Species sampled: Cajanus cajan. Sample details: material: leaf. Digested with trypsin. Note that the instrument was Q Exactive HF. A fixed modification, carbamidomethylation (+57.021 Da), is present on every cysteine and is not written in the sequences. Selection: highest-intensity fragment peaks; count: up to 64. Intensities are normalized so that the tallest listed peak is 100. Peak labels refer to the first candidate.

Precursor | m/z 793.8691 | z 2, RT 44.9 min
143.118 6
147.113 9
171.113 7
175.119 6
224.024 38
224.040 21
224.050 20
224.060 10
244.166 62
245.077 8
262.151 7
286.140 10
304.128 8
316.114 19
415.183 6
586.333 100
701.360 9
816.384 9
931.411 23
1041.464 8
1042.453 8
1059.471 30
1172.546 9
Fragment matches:
y1: 175.119
y2: 262.151
y5: 586.333
y6: 701.360
y7: 816.384
y8: 931.411
y9: 1059.471
y10: 1172.546
b2: 171.113
b3: 286.140
b4: 415.183
y9-H2O: 1041.464
y9-NH3: 1042.453
a2: 143.118
internal DE: 245.077
internal ADE: 316.114
Leading candidate: VADEIQDDDPNISR
Estimated confidence: confident
Mods: none
Chemical formula: C64H103N19O28
Monoisotopic mass: 1585.7220 Da
Error: +1.0 ppm
Cleavages seen: 10 of 13
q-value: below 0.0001
Source protein: Callose synthase 9 (KK1_031324, A0A151RX61)
Residues: 53-66
Order taken from the database: V1-A2, P10-I12